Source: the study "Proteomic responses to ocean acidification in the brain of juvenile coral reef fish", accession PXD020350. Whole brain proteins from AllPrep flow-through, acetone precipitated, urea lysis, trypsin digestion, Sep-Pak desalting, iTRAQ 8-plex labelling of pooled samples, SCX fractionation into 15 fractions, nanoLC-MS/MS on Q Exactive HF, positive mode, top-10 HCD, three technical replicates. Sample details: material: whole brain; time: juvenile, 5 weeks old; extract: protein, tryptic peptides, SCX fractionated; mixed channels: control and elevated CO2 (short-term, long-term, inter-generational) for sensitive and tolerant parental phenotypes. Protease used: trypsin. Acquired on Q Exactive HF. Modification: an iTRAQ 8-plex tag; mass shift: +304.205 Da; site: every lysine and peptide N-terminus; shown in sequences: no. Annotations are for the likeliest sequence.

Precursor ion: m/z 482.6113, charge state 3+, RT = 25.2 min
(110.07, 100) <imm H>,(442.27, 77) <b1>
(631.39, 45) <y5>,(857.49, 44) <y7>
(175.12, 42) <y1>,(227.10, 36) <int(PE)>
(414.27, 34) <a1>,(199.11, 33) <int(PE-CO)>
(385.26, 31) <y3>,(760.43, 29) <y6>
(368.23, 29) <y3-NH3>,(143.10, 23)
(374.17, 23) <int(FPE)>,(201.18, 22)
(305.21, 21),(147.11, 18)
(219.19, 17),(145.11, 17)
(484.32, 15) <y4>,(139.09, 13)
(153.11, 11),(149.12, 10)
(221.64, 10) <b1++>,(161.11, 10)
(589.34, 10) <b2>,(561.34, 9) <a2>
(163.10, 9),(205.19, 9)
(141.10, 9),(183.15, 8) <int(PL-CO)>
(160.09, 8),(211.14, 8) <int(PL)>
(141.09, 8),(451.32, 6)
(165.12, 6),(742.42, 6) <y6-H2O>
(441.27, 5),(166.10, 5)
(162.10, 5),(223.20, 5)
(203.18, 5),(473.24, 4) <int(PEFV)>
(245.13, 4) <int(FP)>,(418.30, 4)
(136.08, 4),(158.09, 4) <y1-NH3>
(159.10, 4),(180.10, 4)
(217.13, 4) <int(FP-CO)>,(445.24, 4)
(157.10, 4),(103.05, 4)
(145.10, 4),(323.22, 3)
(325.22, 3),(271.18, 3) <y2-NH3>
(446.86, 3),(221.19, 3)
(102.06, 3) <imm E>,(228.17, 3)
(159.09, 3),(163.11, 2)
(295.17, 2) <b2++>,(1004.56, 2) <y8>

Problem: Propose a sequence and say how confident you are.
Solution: HFPEFVPLR
Chance of being right: 0.99